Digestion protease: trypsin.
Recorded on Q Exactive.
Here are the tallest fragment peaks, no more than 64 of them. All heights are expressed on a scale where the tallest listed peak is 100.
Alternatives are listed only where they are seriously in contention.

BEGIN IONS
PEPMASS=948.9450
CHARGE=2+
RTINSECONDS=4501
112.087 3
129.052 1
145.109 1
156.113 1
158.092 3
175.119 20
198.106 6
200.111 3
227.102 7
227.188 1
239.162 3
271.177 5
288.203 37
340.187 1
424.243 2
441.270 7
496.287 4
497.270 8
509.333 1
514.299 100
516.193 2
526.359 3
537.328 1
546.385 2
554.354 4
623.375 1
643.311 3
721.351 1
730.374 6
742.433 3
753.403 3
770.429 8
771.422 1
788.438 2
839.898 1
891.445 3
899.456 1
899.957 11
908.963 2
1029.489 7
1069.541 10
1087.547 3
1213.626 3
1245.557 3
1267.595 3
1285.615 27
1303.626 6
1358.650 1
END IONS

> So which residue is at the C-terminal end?
R = arginine.

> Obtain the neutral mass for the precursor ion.
Take the m/z, subtract 1.00728, multiply what remains by 2, and you get 1895.875 Da.

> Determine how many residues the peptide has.
The peptide has 15 residues.

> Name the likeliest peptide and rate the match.
[+144.1021]-RAS[+79.9663]ISEPSDTDPELR
Chance of being right: 99%
Other contenders: none in contention

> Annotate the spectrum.
m/z 514.30: y4
m/z 288.20: y2
m/z 1285.62: b11-H3PO4
m/z 175.12: y1
m/z 899.96: p-H3PO4++
m/z 1069.54: b9-H3PO4
m/z 770.43: b6-H3PO4
m/z 497.27: y4-NH3
m/z 441.27: b3-H3PO4
m/z 227.10: internal-EP
m/z 1029.49: y9
m/z 730.37: y6
m/z 271.18: y2-NH3
m/z 496.29: y4-H2O
m/z 554.35: b4-H3PO4
m/z 158.09: y1-NH3
m/z 112.09: imm(R-NH3)
m/z 1245.56: y11
m/z 643.31: b11-H3PO4++
m/z 516.19: internal-PSDTD
m/z 340.19: internal-PEL
m/z 145.11: tag ion
m/z 721.35: b5-H2O
m/z 1358.65: y12

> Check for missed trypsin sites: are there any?
Cleavage was missed after R1, for a total of 1.

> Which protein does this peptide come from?
Serine/threonine-protein kinase 11-interacting protein (Stk11ip, Q3TAA7), residues 386 to 400.

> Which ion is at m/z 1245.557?
That peak, m/z 1245.557, is y11: the last 11 residues (SEPSDTDPELR), charge 1+.

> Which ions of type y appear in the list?
y1, y2, y4, y6, y9, y11 and y12.